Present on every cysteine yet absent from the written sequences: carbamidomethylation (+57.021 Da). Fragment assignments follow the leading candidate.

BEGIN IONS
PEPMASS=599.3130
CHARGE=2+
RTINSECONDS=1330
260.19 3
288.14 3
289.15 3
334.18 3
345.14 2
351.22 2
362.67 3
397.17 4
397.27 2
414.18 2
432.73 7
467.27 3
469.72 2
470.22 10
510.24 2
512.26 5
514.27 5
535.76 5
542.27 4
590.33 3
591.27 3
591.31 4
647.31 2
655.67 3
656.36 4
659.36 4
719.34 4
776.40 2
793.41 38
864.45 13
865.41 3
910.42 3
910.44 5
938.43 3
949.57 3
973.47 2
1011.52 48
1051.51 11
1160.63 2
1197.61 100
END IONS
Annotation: 1197.61 [precursor] | 1011.52 [y8] | 793.41 [y6] | 864.45 [y7] | 1051.51 [b9] | 432.73 [y7++] | 514.27 [a5] | 656.36 [y5] | 397.17 [int HCV] | 542.27 [b5] | 260.19 [y2] | 334.18 [b3] | 938.43 [b8] | 469.72 [b8++] | 776.40 [y6-NH3] | 510.24 [int CVHL]
First choice: SVFAHCVHLK [0.99]
Mods: only the fixed ones; Chemical formula: C54H84N16O13S; Theoretical neutral mass: 1196.6124 Da; Intensity explained: 75%; Protein match: Guanine deaminase (CCNA_02699, A0A0H3CCV3); Protein positions: 262-271; Taxon: Caulobacter vibrioides; Observed mass: 1196.611 Da; Stretches of unproven order: S1-V2, C6-H8

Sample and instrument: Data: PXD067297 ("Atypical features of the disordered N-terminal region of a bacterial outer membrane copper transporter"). The sample was sourced from Caulobacter vibrioides NA1000. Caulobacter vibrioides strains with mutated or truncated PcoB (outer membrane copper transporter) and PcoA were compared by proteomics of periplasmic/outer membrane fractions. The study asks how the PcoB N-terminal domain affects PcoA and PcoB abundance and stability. Experimental condition: strain: NA1000; medium: PYE. Protein cleavage by trypsin. Analysis was carried out on timsTOF Pro.